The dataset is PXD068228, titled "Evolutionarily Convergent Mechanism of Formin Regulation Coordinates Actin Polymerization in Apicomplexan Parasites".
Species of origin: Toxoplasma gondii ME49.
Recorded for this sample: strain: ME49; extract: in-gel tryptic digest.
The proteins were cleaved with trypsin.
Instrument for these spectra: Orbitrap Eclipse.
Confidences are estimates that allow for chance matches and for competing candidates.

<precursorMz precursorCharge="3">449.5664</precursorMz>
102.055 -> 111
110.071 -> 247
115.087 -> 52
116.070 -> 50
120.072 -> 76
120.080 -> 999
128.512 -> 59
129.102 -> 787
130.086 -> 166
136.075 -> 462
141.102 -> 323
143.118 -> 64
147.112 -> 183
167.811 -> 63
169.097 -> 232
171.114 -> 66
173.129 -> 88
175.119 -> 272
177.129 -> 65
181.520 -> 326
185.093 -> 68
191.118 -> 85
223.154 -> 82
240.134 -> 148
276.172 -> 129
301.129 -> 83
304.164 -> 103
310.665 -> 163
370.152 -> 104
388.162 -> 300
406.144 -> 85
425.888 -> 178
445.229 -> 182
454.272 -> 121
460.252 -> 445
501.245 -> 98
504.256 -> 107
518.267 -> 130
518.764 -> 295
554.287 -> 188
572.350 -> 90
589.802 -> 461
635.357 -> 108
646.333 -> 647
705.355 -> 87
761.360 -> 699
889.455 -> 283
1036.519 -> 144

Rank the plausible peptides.
APAAFKDWGVER
Probability: 99%

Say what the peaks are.
| m/z | ion |
|---|---|
| 102.055 | immonium E |
| 120.080 | immonium F |
| 141.102 | a2 |
| 169.097 | b2 |
| 175.119 | y1 |
| 240.134 | b3 |
| 276.172 | FK internal |
| 304.164 | y2 |
| 425.888 | y11³⁺ |
| 445.229 | y7²⁺ |
| 460.252 | y4 |
| 518.764 | y8²⁺ |
| 554.287 | y9²⁺ |
| 589.802 | y10²⁺ |
| 646.333 | y5 |
| 761.360 | y6 |
| 889.455 | y7 |
| 1036.519 | y8 |